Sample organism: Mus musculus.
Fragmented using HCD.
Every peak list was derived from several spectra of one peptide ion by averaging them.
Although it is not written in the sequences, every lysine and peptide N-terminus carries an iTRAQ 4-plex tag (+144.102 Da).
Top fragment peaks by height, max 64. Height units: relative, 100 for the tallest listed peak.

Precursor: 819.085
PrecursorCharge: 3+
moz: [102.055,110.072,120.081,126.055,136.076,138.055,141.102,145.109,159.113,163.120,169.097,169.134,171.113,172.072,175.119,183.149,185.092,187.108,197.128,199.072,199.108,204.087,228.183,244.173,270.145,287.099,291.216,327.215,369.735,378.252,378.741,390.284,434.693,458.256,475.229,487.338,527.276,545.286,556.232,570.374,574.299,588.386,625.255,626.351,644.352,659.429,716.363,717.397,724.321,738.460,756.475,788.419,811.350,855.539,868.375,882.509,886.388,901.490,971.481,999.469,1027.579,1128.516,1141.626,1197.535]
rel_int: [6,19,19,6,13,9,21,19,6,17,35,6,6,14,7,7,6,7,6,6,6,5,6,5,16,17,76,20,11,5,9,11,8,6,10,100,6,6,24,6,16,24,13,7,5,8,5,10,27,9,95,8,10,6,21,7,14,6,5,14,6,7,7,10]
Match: S(ph)LMSVSGIESVNGDVPATPVK
Probability correct: 0.99
Modified residues: phosphorylation on S1
Formula: C97[13C]6H176N25[15N]2O37PS
Monoisotopic mass: 2454.2321 Da
Intensity explained: 79%
Bond coverage: 13 of 20
Protein match: RELT-like protein 1 (Rell1, Q8K2J7)
Stretches of unproven order: S1-M3, S4-G7, S10-V11, G13-D14
Ions assigned: 102.055: imm(E); 141.102: internal PA-CO; 145.109: intact tag; 159.113: internal SV-CO; 169.097: internal PA; 169.134: internal VP-CO; 171.113: internal GI; 172.072: internal NG; 187.108: internal SV; 197.128: internal VP; 199.108: internal TP; 244.173: y3²⁺; 270.145: internal PAT; 287.099: internal NGD; 291.216: y1; 327.215: b2-H3PO4; 369.735: y6-H2O²⁺; 378.741: y6²⁺; 390.284: y2; 458.256: b3-H3PO4; 487.338: y3; 545.286: b4-H3PO4; 556.232: b3; 570.374: y4-H2O; 588.386: y4; 625.255: b4-H2O; 644.352: b5-H3PO4; 659.429: y5; 724.321: b5-H2O; 738.460: y6-H2O; 756.475: y6; 788.419: b7-H3PO4; 811.350: b6-H2O; 855.539: y7; 868.375: b7-H2O; 886.388: b7; 901.490: b8-H3PO4; 971.481: a8; 999.469: b8; 1027.579: y9; 1128.516: b9; 1141.626: y10; 1197.535: b10-H2O